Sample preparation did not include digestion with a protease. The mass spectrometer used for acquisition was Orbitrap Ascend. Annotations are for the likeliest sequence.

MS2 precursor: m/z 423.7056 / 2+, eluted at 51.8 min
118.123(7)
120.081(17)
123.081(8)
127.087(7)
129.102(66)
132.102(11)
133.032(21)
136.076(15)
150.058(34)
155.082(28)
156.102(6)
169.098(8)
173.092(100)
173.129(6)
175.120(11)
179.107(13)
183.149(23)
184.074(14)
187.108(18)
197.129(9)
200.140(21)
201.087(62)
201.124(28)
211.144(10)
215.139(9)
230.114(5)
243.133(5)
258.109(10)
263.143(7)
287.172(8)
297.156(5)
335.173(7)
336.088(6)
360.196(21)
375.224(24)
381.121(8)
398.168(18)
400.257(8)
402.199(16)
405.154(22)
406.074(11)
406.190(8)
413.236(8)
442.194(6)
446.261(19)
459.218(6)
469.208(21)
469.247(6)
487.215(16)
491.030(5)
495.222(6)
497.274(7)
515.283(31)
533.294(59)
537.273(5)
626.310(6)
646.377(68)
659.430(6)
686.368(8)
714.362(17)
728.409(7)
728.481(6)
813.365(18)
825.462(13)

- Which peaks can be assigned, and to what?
  150.058 y1 +M, 263.143 y2 +L, 360.196 y3 +P, 201.087 b2 +AE, 258.109 b3 +G, 487.215 b6 +ASA, 398.168 b5-H2O, 469.208 b6-H2O, 173.092 a2, 230.114 a3, 459.218 a6

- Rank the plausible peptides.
  AEGASAPLM
Probability correct: 0.98

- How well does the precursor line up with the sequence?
  The calculated m/z comes out at 423.7049, for an error of +1.6 ppm.

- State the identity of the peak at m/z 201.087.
  The ion observed at m/z 201.087 is b2. It represents the first 2 residues (AE), charge 1+.

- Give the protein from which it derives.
  Junction plakoglobin (JUP, P14923), residues 623 to 631.

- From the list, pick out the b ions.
  b2, b3 and b6.